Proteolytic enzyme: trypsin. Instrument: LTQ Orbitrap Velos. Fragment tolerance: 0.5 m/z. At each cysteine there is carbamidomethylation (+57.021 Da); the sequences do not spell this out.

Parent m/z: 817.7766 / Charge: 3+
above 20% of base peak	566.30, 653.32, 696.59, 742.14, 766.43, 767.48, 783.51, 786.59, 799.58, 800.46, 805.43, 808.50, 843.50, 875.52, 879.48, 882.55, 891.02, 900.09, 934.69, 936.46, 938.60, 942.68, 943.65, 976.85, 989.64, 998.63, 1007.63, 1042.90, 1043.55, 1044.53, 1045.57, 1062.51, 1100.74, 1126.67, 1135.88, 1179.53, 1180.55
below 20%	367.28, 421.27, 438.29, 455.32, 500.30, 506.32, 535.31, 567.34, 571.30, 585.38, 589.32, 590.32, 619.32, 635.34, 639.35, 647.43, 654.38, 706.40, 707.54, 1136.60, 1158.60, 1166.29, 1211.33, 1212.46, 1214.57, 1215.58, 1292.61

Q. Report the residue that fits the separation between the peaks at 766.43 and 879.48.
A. The two peaks differ by 113.05; this matches leucine or isoleucine (L/I), residue mass 113.08.

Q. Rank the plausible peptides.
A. SPASIEVVK[Label:2H(4)]PMEAASAILSQADAR[Label:13C(6)] [almost certain, 99%]

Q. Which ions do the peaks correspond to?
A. 367.28 = y3, 438.29 = y4, 566.30 = y5, 653.32 = y6, 766.43 = y7, 879.48 = y8, 1179.53 = y12, 998.63 = y19^2, 585.38 = b6, 783.51 = b8, 843.50 = b17^2, 900.09 = b18^2, 943.65 = b19^2, 1007.63 = b20^2, 1043.55 = b21^2, 1100.74 = b22^2, 635.34 = y6-H2O, 875.52 = y17-H2O^2, 989.64 = y19-H2O^2, 567.34 = y5 13C, 654.38 = y6 13C, 1180.55 = y12 13C